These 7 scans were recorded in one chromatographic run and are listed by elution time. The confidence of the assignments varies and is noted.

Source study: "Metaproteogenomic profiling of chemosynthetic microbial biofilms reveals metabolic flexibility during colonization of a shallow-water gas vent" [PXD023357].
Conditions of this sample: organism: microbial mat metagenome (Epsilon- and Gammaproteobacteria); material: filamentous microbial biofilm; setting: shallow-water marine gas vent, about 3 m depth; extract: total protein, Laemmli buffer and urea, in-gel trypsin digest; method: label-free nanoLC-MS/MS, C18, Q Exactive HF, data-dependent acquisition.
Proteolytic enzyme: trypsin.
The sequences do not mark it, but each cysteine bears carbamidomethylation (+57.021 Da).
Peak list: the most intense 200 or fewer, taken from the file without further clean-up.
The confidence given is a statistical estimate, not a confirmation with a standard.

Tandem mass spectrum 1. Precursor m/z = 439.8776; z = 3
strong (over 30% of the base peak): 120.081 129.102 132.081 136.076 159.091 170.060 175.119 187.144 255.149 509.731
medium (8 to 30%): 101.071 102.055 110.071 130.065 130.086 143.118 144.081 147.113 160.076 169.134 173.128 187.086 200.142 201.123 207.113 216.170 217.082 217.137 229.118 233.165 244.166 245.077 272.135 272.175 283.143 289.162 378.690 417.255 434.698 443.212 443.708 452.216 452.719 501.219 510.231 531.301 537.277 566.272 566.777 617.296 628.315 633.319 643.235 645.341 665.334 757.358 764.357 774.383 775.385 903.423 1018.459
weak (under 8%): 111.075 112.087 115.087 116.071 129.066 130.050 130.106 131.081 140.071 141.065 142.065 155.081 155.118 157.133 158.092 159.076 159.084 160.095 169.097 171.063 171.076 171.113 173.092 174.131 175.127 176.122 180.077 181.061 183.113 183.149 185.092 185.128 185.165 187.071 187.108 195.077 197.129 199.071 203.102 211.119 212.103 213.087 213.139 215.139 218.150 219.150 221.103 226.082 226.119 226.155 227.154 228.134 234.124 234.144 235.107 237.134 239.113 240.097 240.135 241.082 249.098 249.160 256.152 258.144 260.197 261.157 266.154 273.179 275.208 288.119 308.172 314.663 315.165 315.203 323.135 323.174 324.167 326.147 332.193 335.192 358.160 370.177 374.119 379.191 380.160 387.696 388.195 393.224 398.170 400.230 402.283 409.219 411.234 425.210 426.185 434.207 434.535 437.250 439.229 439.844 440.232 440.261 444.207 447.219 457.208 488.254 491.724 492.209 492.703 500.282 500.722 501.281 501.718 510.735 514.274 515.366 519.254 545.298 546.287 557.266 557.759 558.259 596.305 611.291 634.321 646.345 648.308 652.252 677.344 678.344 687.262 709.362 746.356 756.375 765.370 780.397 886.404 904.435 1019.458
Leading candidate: no peptide assigned

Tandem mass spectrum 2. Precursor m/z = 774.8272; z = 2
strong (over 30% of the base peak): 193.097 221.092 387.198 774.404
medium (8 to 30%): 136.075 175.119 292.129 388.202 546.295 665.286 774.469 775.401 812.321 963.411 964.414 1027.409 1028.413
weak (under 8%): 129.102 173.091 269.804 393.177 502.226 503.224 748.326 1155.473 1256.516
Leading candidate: GYATQSQM(+15.99)YDPDR as its M+1 isotope
Est. probability: 99%
Intensity explained: 73%; Stretches of unproven order: G1-Y2, S6-Q7, P11-D12
Interpreted peaks:
- 136.075: immonium Y
- 173.091: internal AT
- 175.119: y1
- 193.097: a2
- 221.092: b2
- 292.129: b3
- 387.198: y3
- 388.202: y3 13C
- 393.177: b4
- 502.226: y4
- 665.286: y5
- 748.326: y6-CH4SO
- 812.321: y6
- 963.411: y8-CH4SO
- 964.414: y8-CH4SO 13C
- 1027.409: y8
- 1028.413: y8 13C
- 1155.473: y9
- 1256.516: y10

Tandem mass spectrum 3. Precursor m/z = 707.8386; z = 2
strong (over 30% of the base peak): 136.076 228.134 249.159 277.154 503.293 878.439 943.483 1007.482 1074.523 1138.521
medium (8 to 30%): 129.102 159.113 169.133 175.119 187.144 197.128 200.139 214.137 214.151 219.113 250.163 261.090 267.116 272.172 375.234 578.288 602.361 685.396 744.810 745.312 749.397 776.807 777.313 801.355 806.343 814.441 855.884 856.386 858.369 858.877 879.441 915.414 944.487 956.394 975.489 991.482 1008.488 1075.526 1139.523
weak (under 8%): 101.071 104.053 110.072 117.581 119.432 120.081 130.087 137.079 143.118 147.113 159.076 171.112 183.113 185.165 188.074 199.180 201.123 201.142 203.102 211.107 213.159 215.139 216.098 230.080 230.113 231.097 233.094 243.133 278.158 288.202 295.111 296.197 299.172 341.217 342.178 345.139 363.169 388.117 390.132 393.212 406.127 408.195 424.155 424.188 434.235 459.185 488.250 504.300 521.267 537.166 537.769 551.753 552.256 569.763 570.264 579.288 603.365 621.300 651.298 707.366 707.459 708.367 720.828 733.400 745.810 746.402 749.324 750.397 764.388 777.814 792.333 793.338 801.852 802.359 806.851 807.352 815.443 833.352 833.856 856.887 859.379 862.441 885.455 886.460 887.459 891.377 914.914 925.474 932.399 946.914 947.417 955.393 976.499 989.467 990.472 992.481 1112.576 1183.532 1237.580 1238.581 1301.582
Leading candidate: unknown

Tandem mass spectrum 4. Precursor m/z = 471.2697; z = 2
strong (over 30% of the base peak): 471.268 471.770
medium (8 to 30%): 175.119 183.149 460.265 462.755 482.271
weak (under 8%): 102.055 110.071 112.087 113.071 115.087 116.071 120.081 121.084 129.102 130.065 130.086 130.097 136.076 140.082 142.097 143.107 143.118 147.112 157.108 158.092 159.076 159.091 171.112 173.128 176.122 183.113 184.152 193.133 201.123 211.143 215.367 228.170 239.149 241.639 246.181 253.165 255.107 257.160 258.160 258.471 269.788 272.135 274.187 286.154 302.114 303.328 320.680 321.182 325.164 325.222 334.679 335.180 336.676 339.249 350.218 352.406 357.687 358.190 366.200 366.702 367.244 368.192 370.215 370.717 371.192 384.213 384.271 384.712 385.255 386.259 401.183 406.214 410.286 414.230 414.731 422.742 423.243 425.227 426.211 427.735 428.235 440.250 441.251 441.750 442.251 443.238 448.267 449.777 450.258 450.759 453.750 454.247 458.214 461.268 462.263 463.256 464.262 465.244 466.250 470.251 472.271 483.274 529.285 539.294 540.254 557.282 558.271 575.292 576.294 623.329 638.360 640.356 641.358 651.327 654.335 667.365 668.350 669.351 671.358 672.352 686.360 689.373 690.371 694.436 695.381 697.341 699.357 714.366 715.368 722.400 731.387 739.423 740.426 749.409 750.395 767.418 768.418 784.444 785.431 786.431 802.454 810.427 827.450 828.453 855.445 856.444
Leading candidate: PIRDWVR
Est. probability: 99%
Intensity explained: 87%; Termini: one end was not made by the enzyme; Stretches of unproven order: none
Interpreted peaks:
- 112.087: immonium R-NH3
- 157.108: y1-H2O
- 158.092: y1-NH3
- 159.091: immonium W
- 175.119: y1
- 176.122: y1 13C
- 183.149: a2
- 184.152: a2 13C
- 193.133: b2-H2O
- 211.143: b2
- 241.639: b4^2
- 257.160: y2-NH3
- 258.160: internal WV-CO
- 272.135: internal RD
- 274.187: y2
- 286.154: internal WV
- 302.114: internal DW
- 334.679: b5^2
- 335.180: b5^2 13C
- 339.249: a3
- 350.218: b3-NH3
- 357.687: y5-NH3^2
- 358.190: y5-NH3^2 13C
- 366.200: y5^2
- 366.702: y5^2 13C
- 367.244: b3
- 384.213: b6^2
- 384.712: b6^2 13C
- 401.183: internal DWV
- 414.230: y6-NH3^2
- 414.731: y6-NH3^2 13C
- 422.742: y6^2
- 423.243: y6^2 13C
- 442.251: y3-H2O
- 443.238: y3-NH3
- 458.214: internal RDW
- 460.265: y3
- 461.268: y3 13C
- 462.263: p-H2O^2
- 462.755: p-NH3^2
- 463.256: p-NH3^2 13C
- 465.244: b4-NH3
- 466.250: b4-NH3 13C
- 471.268: p^2
- 471.770: p^2 13C
- 472.271: p^2 13C2
- 482.271: b4
- 483.274: b4 13C
- 557.282: y4-H2O
- 558.271: y4-NH3
- 575.292: y4
- 576.294: y4 13C
- 640.356: a5
- 641.358: a5 13C
- 651.327: b5-NH3
- 668.350: b5
- 669.351: b5 13C
- 714.366: y5-NH3
- 715.368: y5-NH3 13C
- 731.387: y5
- 739.423: a6
- 740.426: a6 13C
- 749.409: b6-H2O
- 750.395: b6-NH3
- 767.418: b6
- 768.418: b6 13C
- 827.450: y6-NH3
- 828.453: y6-NH3 13C

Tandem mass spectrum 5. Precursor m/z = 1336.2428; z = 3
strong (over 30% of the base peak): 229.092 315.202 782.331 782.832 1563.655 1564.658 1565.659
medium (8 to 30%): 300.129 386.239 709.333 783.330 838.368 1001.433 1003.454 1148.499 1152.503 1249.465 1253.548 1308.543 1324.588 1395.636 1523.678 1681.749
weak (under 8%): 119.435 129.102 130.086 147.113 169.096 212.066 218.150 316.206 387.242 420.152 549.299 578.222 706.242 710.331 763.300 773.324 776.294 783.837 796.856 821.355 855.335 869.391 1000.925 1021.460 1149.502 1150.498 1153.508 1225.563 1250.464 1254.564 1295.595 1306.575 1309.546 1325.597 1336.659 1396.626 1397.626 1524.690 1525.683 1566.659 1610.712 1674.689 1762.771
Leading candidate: TN(+0.98)APEASHTLM(+15.99)NAAQSAGMNTGAAQPGTCFYECYAPAK as its M+1 isotope
Est. probability: 45%
Not ruled out: TNAPEASHTLM(+15.99)N(+0.98)AAQSAGMNTGAAQPGTCFYECYAPAK as its M+1 isotope, probability 30%; TNAPEASHTLM(+15.99)NAAQSAGMN(+0.98)TGAAQPGTCFYECYAPAK as its M+1 isotope, probability 10%; TNAPEASHTLM(+15.99)NAAQ(+0.98)SAGMNTGAAQPGTCFYECYAPAK as its M+1 isotope, probability 5%
Interpreted peaks, assuming the first:
- 129.102: y1-H2O
- 130.086: y1-NH3
- 147.113: y1
- 169.096: internal AP
- 218.150: y2
- 315.202: y3
- 316.206: y3 13C
- 386.239: y4
- 387.242: y4 13C
- 549.299: y5
- 709.333: y6
- 710.331: y6 13C
- 773.324: y13-H2O^2
- 782.331: y13^2
- 782.832: y13^2 13C
- 783.330: y13^2 13C2
- 783.837: y13^2 13C3
- 821.355: b16^2
- 838.368: y7
- 1001.433: y8
- 1148.499: y9
- 1149.502: y9 13C
- 1150.498: y9 13C2
- 1152.503: b11-H2O
- 1153.508: b11-H2O 13C
- 1308.543: y10
- 1309.546: y10 13C
- 1563.655: y13
- 1564.658: y13 13C
- 1565.659: y13 13C2
- 1566.659: y13 13C3
- 1674.689: y14-NH3
- 1762.771: y15

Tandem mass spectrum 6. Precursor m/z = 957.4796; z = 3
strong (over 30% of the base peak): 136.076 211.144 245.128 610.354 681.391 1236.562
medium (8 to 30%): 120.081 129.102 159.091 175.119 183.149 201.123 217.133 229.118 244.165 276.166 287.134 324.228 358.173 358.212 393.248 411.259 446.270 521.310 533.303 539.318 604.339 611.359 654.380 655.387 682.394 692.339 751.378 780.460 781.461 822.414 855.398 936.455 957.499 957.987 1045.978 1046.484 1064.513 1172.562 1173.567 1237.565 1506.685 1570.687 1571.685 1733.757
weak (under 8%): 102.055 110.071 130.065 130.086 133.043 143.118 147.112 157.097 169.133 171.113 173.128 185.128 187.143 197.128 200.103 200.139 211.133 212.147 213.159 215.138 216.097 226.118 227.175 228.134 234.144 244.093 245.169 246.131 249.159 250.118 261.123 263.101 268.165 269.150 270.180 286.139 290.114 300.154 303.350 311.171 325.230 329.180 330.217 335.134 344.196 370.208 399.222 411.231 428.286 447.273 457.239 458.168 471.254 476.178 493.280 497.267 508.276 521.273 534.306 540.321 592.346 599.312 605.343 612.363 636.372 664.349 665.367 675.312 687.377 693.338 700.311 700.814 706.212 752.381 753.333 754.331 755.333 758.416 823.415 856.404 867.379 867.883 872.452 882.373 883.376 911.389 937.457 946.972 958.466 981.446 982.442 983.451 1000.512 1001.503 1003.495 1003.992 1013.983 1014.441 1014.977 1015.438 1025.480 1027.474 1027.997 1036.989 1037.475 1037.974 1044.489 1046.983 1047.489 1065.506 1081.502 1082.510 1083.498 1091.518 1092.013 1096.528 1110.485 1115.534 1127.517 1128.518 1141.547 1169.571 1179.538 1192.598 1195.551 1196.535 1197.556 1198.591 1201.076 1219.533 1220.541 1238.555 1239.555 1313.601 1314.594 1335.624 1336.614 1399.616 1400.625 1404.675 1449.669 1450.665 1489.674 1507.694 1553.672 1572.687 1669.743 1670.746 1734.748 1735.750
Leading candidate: (+26.02)-LAISQAAVPFIYGNYGDQNAM(+15.99)ASGITR
Est. probability: 80%
Not ruled out: (+26.02)-LAISQAAVPFIYGNYGDQNAM(+15.99)ASGLTR, probability 10%
Leucine and isoleucine cannot be told apart here.
Interpreted peaks, assuming the first:
- 120.081: immonium F
- 136.076: immonium Y
- 143.118: internal AV-CO
- 169.133: internal VP-CO
- 171.113: internal AV
- 173.128: internal IS-CO
- 175.119: y1
- 183.149: a2
- 185.128: internal AI
- 187.143: internal IT-CO
- 197.128: internal VP
- 200.103: internal QA
- 201.123: internal IS
- 211.144: b2
- 212.147: b2 13C
- 215.138: internal IT
- 216.097: internal SQ
- 217.133: internal PF-CO
- 244.093: internal DQ
- 245.128: internal PF
- 246.131: internal PF 13C
- 268.165: internal AVP
- 276.166: y2
- 287.134: internal SQA
- 290.114: internal AM(+15.99)A
- 311.171: internal ISQ-H2O
- 324.228: b3
- 325.230: b3 13C
- 329.180: internal ISQ
- 335.134: internal YGN
- 344.196: internal VPF
- 358.173: internal SQAA
- 358.212: internal PFI
- 370.208: internal QAAV
- 393.248: b4-H2O
- 411.259: b4
- 446.270: y4
- 447.273: y4 13C
- 521.273: internal PFIY
- 521.310: b5-H2O
- 533.303: y5
- 534.306: y5 13C
- 539.318: b5
- 540.321: b5 13C
- 592.346: b6-H2O
- 604.339: y6
- 605.343: y6 13C
- 610.354: b6
- 611.359: b6 13C
- 612.363: b6 13C2
- 681.391: b7
- 682.394: b7 13C
- 687.377: y7-CH4SO
- 692.339: internal PFIYGN
- 693.338: internal PFIYGN 13C
- 700.311: y13^2
- 700.814: y13^2 13C
- 751.378: y7
- 752.381: y7 13C
- 758.416: y8-CH4SO
- 780.460: b8
- 781.461: b8 13C
- 822.414: y8
- 823.415: y8 13C
- 867.379: y16^2
- 867.883: y16^2 13C
- 872.452: y9-CH4SO
- 936.455: y9
- 937.457: y9 13C
- 1000.512: y10-CH4SO
- 1013.983: y19-CH4SO^2
- 1037.475: y19-NH3^2
- 1037.974: y19-NH3^2 13C
- 1045.978: y19^2
- 1046.484: y19^2 13C
- 1046.983: y19^2 13C2
- 1047.489: y19^2 13C3
- 1064.513: y10
- 1172.562: y12-CH4SO
- 1173.567: y12-CH4SO 13C
- 1179.538: y11
- 1219.533: y12-NH3
- 1220.541: y12-NH3 13C
- 1236.562: y12
- 1237.565: y12 13C
- 1335.624: y13-CH4SO
- 1399.616: y13
- 1400.625: y13 13C
- 1449.669: y14-CH4SO
- 1450.665: y14-CH4SO 13C
- 1506.685: y15-CH4SO
- 1507.694: y15-CH4SO 13C
- 1553.672: y15-NH3
- 1570.687: y15
- 1571.685: y15 13C
- 1572.687: y15 13C2
- 1669.743: y16-CH4SO
- 1670.746: y16-CH4SO 13C
- 1733.757: y16
- 1734.748: y16 13C
- 1735.750: y16 13C2

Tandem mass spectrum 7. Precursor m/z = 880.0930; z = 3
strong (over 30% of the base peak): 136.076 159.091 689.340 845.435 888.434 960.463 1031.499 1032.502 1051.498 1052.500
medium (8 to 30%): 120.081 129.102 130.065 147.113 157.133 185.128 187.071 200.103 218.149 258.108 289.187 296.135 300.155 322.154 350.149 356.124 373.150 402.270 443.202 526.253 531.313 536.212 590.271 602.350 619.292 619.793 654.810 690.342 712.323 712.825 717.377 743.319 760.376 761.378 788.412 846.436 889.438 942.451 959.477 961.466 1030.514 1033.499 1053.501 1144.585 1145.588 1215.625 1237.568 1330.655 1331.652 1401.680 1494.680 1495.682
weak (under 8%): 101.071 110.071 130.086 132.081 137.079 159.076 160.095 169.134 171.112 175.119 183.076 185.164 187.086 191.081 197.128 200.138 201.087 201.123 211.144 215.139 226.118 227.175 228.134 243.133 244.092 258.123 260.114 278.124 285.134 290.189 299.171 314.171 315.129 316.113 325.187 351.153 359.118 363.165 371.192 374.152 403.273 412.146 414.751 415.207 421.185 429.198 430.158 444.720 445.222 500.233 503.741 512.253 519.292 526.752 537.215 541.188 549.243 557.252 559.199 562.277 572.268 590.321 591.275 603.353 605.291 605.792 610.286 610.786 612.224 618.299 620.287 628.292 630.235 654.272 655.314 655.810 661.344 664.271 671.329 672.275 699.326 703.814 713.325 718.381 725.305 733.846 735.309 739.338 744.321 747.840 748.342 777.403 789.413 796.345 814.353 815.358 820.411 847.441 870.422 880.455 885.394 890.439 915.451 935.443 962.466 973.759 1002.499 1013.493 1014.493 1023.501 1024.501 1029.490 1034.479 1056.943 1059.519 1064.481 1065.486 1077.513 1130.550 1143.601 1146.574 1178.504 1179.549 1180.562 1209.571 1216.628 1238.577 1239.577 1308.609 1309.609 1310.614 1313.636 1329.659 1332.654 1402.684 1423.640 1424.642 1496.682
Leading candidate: ASHFFVAQYWADALAN(+0.98)GADAELAAK
Est. probability: 98%
Intensity explained: 83%; Stretches of unproven order: A1-S2
Interpreted peaks:
- 101.071: immonium Q
- 110.071: immonium H
- 120.081: immonium F
- 129.102: y1-H2O
- 130.086: y1-NH3
- 136.076: immonium Y
- 137.079: immonium Y 13C
- 147.113: y1
- 157.133: internal AL-CO
- 159.076: b2
- 159.091: immonium W
- 160.095: immonium W 13C
- 171.112: internal VA
- 183.076: internal AE-H2O
- 185.128: internal AL
- 187.071: internal AD
- 200.103: internal AQ
- 200.138: y2-H2O
- 201.087: internal AE
- 201.123: y2-NH3
- 215.139: internal EL-CO
- 218.149: y2
- 243.133: internal EL
- 244.092: internal AN(+0.98)G
- 258.108: internal ADA
- 258.123: internal WA
- 278.124: b3-H2O
- 285.134: internal HF
- 289.187: y3
- 290.189: y3 13C
- 296.135: b3
- 299.171: internal VAQ
- 300.155: internal DAL
- 314.171: internal AEL
- 315.129: internal AN(+0.98)GA
- 316.113: internal DAE
- 322.154: internal YW-CO
- 350.149: internal YW
- 351.153: internal YW 13C
- 359.118: internal N(+0.98)GAD
- 363.165: internal AQY
- 371.192: internal ADAL
- 373.150: internal WAD
- 374.152: internal WAD 13C
- 402.270: y4
- 403.273: y4 13C
- 415.207: a4
- 421.185: internal YWA
- 429.198: internal DAEL
- 443.202: b4
- 444.720: b8^2
- 445.222: b8^2 13C
- 526.253: b9^2
- 526.752: b9^2 13C
- 531.313: y5
- 536.212: internal YWAD
- 537.215: internal YWAD 13C
- 549.243: internal AQYW
- 562.277: a5
- 590.271: b5
- 591.275: b5 13C
- 602.350: y6
- 603.353: y6 13C
- 610.286: b10-H2O^2
- 610.786: b10-H2O^2 13C
- 619.292: b10^2
- 619.793: b10^2 13C
- 654.810: b11^2
- 655.314: b11^2 13C
- 655.810: b11^2 13C2
- 661.344: a6
- 671.329: b6-H2O
- 689.340: b6
- 690.342: b6 13C
- 703.814: b12-NH3^2
- 712.323: b12^2
- 712.825: b12^2 13C
- 713.325: b12^2 13C2
- 717.377: y7
- 718.381: y7 13C
- 747.840: b13^2
- 748.342: b13^2 13C
- 760.376: b7
- 761.378: b7 13C
- 788.412: y8
- 789.413: y8 13C
- 845.435: y9
- 846.436: y9 13C
- 847.441: y9 13C2
- 870.422: b8-H2O
- 888.434: b8
- 889.438: b8 13C
- 890.439: b8 13C2
- 942.451: y10-H2O
- 960.463: y10
- 961.466: y10 13C
- 962.466: y10 13C2
- 1013.493: y11-H2O
- 1014.493: y11-H2O 13C
- 1023.501: a9
- 1024.501: a9 13C
- 1031.499: y11
- 1032.502: y11 13C
- 1033.499: y11 13C2
- 1034.479: b9-NH3
- 1051.498: b9
- 1052.500: b9 13C
- 1053.501: b9 13C2
- 1144.585: y12
- 1145.588: y12 13C
- 1215.625: y13
- 1216.628: y13 13C
- 1237.568: b10
- 1238.577: b10 13C
- 1239.577: b10 13C2
- 1308.609: b11
- 1309.609: b11 13C
- 1310.614: b11 13C2
- 1330.655: y14
- 1331.652: y14 13C
- 1332.654: y14 13C2
- 1401.680: y15
- 1402.684: y15 13C
- 1423.640: b12
- 1424.642: b12 13C
- 1494.680: b13
- 1495.682: b13 13C
- 1496.682: b13 13C2